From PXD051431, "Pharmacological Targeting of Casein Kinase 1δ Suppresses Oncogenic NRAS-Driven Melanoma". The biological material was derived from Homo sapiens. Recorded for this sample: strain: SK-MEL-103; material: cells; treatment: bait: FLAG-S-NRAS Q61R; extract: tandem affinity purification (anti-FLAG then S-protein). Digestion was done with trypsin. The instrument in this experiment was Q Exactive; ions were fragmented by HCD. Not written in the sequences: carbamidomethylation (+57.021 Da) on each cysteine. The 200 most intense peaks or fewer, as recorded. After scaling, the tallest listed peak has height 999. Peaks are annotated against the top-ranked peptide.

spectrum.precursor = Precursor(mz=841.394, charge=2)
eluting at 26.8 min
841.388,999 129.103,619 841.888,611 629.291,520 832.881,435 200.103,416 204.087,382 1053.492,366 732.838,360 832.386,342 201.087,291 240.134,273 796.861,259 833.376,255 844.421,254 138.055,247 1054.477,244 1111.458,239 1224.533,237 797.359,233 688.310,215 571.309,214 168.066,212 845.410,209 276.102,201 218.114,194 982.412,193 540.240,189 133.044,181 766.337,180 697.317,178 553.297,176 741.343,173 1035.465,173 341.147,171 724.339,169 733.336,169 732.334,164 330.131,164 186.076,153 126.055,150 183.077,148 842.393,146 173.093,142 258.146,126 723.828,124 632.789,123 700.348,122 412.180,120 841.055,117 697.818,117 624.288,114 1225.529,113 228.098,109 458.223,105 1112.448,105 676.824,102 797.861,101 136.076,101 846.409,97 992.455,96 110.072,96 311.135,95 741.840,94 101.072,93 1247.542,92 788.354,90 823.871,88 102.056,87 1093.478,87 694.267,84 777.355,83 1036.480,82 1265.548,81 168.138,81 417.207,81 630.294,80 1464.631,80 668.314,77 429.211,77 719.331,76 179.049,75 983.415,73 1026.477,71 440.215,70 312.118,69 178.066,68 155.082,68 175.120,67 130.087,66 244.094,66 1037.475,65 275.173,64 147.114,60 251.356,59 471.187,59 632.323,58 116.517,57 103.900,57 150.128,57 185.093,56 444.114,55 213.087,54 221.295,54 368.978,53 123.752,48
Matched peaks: 101.072 -> imm. Q; 102.056 -> a1; 110.072 -> imm. H; 173.093 -> a2; 183.077 -> b2-18; 185.093 -> int. PD-28; 200.103 -> y2-18; 201.087 -> b2; 213.087 -> int. PD; 218.114 -> y2; 240.134 -> int. EK-18; 244.094 -> int. DQ; 258.146 -> int. EK; 312.118 -> b3-18; 330.131 -> b3; 341.147 -> int. PDQ; 412.180 -> int. PDQA; 417.207 -> y4; 440.215 -> b4-18; 458.223 -> b4; 540.240 -> int. PDQAQ; 553.297 -> b5-18; 571.309 -> b5; 624.288 -> b11-18^2+; 629.291 -> y6; 630.294 -> y6 isotope; 668.314 -> y12-17^2+; 676.824 -> y12^2+; 688.310 -> b12-18^2+; 697.317 -> b12^2+; 697.818 -> b12^2+ isotope; 700.348 -> b6; 723.828 -> b13-18^2+; 732.334 -> y13-18^2+; 732.838 -> b13^2+; 733.336 -> b13^2+ isotope; 741.343 -> y13^2+; 741.840 -> y13^2+ isotope; 766.337 -> y7; 788.354 -> b14-17^2+; 796.861 -> b14^2+; 797.359 -> b14^2+ isotope; 797.861 -> b14^2+ 2nd isotope; 832.386 -> precursor-18^2+; 832.881 -> precursor-17^2+; 833.376 -> precursor-17^2+ isotope; 841.388 -> precursor^2+; 841.888 -> precursor^2+ isotope; 842.393 -> precursor^2+ 2nd isotope; 982.412 -> y9; 983.415 -> y9 isotope; 1035.465 -> b9-18; 1053.492 -> b9; 1111.458 -> y10; 1224.533 -> y11; 1225.529 -> y11 isotope; 1247.542 -> b11-18; 1265.548 -> b11; 1464.631 -> b13
Ranking:
- EAEKLESEHPDQAQA: very high
Formula: C69H108N20O29
Explained intensity: 67%
Cleavages seen: 11 of 14
Protein match: Spectrin beta chain, non-erythrocytic 1 (SPTBN1, Q01082)
Position in protein: 1018-1032
Neutral mass: 1680.773 Da
Cleavage: one end was not made by the enzyme
Order not fixed by the main ion series: E1-A2, S7-E8, P10-D11